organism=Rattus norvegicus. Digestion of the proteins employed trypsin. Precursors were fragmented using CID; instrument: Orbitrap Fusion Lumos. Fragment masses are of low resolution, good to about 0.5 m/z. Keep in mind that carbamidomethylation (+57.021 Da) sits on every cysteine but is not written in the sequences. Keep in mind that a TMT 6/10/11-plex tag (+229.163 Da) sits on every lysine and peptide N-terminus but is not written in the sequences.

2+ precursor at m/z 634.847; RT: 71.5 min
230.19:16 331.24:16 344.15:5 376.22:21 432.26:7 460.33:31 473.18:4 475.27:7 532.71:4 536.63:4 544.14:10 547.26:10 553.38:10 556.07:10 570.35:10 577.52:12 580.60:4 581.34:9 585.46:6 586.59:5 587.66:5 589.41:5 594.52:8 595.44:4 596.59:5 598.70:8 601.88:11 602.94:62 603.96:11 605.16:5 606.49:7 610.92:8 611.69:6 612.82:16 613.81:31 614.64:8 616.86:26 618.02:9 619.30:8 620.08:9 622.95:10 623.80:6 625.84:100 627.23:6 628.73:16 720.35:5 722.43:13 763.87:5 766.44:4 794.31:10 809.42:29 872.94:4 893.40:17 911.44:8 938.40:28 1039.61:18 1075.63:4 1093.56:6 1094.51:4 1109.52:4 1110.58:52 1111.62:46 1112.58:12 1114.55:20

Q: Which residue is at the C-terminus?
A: It is lysine (K).

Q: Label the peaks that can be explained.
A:
y(1) +K 376.22
y(2) +V 475.27
y(4) +SC 722.43
y(5) +S 809.42
y(6) +E 938.40
b(1) +T 331.24
b(2) +E 460.33
b(3) +S 547.26
b(5) +SC 794.31
b(6) +V 893.40
a(2) 432.26
prec-H2O 2+ 625.84

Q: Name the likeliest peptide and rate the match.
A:
1) TESSCVK: 90%

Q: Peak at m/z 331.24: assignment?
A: m/z 331.24, ion b(1), the first residue (T), charge 1+.

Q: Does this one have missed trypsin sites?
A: None.

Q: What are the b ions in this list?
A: b1, b2, b3, b5 and b6.